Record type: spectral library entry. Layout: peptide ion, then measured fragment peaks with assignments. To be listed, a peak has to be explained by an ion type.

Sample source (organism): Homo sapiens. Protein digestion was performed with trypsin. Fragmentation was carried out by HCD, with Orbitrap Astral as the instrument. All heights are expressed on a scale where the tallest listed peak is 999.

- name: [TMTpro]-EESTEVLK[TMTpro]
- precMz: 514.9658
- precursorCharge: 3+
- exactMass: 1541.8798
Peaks
peak 201.1229 I=41 = internal EV-CO,
peak 211.1068 I=19 = internal EV-H2O,
peak 213.0856 I=63 = internal TE-H2O,
peak 229.1169 I=28 = internal EV,
peak 231.0970 I=49 = internal TE,
peak 282.7060 I=33 = y2^2,
peak 305.2133 I=113 = whole tag,
peak 434.2572 I=230 = b1,
peak 451.3199 I=999 = y1,
peak 508.9619 I=44 = p-H2O^3,
peak 563.2974 I=144 = b2,
peak 564.4033 I=949 = y2,
peak 622.3415 I=42 = a3,
peak 632.3236 I=136 = b3-H2O,
peak 650.3295 I=253 = b3,
peak 663.4695 I=121 = y3,
peak 723.3854 I=29 = a4,
peak 733.3706 I=335 = b4-H2O,
peak 751.3805 I=235 = b4,
peak 852.4276 I=77 = a5,
peak 862.4162 I=61 = b5-H2O,
peak 880.4209 I=766 = b5,
peak 951.4904 I=27 = a6,
peak 961.4750 I=18 = b6-H2O,
peak 979.4849 I=144 = b6
$$$$
Match confidence: firm, 99%

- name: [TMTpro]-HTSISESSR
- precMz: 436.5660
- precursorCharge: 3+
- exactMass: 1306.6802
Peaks
peak 110.0709 I=191 = immonium H,
peak 112.0871 I=23 = immonium R-NH3,
peak 158.0910 I=23 = y1-NH3,
peak 175.1190 I=173 = y1,
peak 221.6391 I=240 = b1^2,
peak 245.1266 I=40 = y2-NH3,
peak 263.1582 I=124 = b2-H2O^2,
peak 272.1649 I=285 = b2^2,
peak 305.2141 I=132 = whole tag,
peak 306.6741 I=387 = b3-H2O^2,
peak 349.1835 I=59 = y3,
peak 406.7333 I=36 = b5-H2O^2,
peak 414.2787 I=201 = a1,
peak 430.5597 I=66 = p-H2O^3,
peak 442.2705 I=326 = b1,
peak 478.2296 I=135 = y4,
peak 547.2450 I=51 = y5-H2O,
peak 565.2552 I=999 = y5,
peak 630.3652 I=103 = b3,
peak 660.3296 I=67 = y6-H2O,
peak 678.3420 I=200 = y6,
peak 747.3594 I=157 = y7-H2O,
peak 765.3702 I=278 = y7,
peak 866.4305 I=148 = y8
$$$$
Match confidence: firm, 99%

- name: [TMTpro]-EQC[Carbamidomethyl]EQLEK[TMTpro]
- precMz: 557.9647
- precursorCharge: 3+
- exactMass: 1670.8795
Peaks
peak 214.1545 I=32 = internal QL-CO,
peak 215.1386 I=30 = internal LE-CO,
peak 225.1230 I=24 = internal LE-H2O,
peak 226.1623 I=30 = y1^2,
peak 240.0972 I=123 = internal EQ-H2O,
peak 242.1486 I=21 = internal QL,
peak 243.1327 I=27 = internal LE,
peak 258.1067 I=76 = internal EQ,
peak 262.0855 I=24 = internal C[Carbamidomethyl]E-CO,
peak 272.0688 I=49 = internal C[Carbamidomethyl]E-H2O,
peak 289.0952 I=20 = internal QC[Carbamidomethyl],
peak 290.0797 I=114 = internal C[Carbamidomethyl]E,
peak 305.2140 I=166 = whole tag,
peak 400.1285 I=52 = internal QC[Carbamidomethyl]E-H2O,
peak 402.2479 I=49 = y4-H2O^2,
peak 406.2624 I=62 = a1,
peak 418.1398 I=51 = internal QC[Carbamidomethyl]E,
peak 434.2567 I=550 = b1,
peak 451.3196 I=704 = y1,
peak 534.3199 I=69 = a2,
peak 544.3068 I=99 = b2-H2O,
peak 545.2874 I=15 = b2-NH3,
peak 562.3152 I=999 = b2,
peak 580.3616 I=942 = y2,
peak 675.4320 I=17 = y3-H2O,
peak 693.4459 I=296 = y3,
peak 694.3538 I=153 = a3,
peak 705.3183 I=53 = b3-NH3,
peak 722.3448 I=370 = b3,
peak 803.4935 I=31 = y4-H2O,
peak 804.4784 I=114 = y4-NH3,
peak 821.5065 I=72 = y4,
peak 823.3953 I=122 = a4,
peak 851.3875 I=404 = b4,
peak 951.4549 I=70 = a5,
peak 979.4499 I=249 = b5,
peak 1092.5371 I=20 = b6
$$$$
Match confidence: firm, 99%

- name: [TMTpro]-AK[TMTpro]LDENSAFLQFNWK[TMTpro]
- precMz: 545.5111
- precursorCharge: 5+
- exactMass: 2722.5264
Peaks
peak 120.0805 I=999 = immonium F,
peak 159.0916 I=350 = immonium W,
peak 217.0801 I=65 = internal DE-CO,
peak 219.1140 I=89 = internal AF,
peak 229.1166 I=91 = internal LD,
peak 233.1654 I=124 = internal FL-CO,
peak 242.1486 I=177 = internal LQ,
peak 245.0765 I=88 = internal DE,
peak 261.1602 I=40 = internal FL,
peak 262.1193 I=50 = internal FN,
peak 305.2135 I=78 = whole tag,
peak 310.6903 I=134 = y2-NH3^2,
peak 389.2158 I=128 = internal FLQ,
peak 404.7782 I=385 = b2^2,
peak 451.3183 I=923 = y1,
peak 461.3216 I=177 = b3^2,
peak 518.8329 I=769 = b4^2,
peak 541.9062 I=80 = p-H2O^5,
peak 561.8165 I=52 = y6-NH3^2,
peak 583.3577 I=434 = b5^2,
peak 637.3990 I=389 = y2,
peak 640.3753 I=191 = b6^2,
peak 670.8677 I=39 = y8-NH3^2,
peak 674.8863 I=373 = b7-H2O^2,
peak 683.8921 I=196 = b7^2,
peak 710.4020 I=194 = b8-H2O^2,
peak 719.4148 I=352 = b8^2,
peak 734.4188 I=166 = y3-NH3,
peak 751.4415 I=220 = y3,
peak 783.9387 I=170 = b9-H2O^2,
peak 792.9443 I=302 = b9^2,
peak 840.4836 I=43 = b10-H2O^2,
peak 849.4843 I=103 = b10^2,
peak 898.5029 I=107 = y4
$$$$
Match confidence: firm, 99%